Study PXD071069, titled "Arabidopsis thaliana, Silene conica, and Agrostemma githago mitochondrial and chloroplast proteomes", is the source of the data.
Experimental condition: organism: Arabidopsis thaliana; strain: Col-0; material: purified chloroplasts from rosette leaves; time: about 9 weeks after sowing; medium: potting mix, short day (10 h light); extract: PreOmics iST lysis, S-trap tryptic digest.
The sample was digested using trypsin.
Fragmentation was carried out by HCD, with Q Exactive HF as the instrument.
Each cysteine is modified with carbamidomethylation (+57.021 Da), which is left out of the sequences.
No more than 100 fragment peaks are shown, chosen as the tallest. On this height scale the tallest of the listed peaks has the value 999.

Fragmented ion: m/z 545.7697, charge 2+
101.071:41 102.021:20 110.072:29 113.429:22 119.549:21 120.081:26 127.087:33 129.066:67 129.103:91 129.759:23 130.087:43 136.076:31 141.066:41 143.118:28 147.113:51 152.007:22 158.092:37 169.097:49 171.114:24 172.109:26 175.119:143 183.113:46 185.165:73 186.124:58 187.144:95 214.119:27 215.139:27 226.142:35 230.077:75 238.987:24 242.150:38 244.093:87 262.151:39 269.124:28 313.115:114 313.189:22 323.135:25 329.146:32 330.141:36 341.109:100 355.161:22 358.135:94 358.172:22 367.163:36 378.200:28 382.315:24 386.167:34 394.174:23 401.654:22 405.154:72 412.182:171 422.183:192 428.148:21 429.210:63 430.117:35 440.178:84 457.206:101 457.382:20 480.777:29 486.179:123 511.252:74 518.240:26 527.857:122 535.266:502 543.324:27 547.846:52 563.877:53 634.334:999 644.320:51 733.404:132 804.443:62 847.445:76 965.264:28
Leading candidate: AGDNVVICSR, confident
Mods: only the fixed ones
Calculated mass: 1089.5237 Da
Precursor mass error: +1.1 ppm
Explained intensity: 60%
Bonds covered: 8 of 9
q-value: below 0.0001
Precursor neutral mass: 1089.525 Da
Residues whose order the peaks leave open: A1-G2
Fragment matches: 634.334 [y5], 535.266 [y4], 422.183 [y3], 175.119 [y1], 733.404 [y6], 457.206 [b5], 341.109 [b4-NH3], 358.135 [b4], 244.093 [b3], 440.178 [b5-NH3], 847.445 [y7], 230.077 [internal DN], 405.154 [y3-NH3], 129.066 [b2], 429.210 [a5], 186.124 [internal NV-CO], 101.071 [a2], 262.151 [y2], 158.092 [y1-NH3], 330.141 [a4], 386.167 [internal GDNV], 329.146 [internal DNV], 214.119 [internal NV], 518.240 [y4-NH3], 313.189 [internal NVV]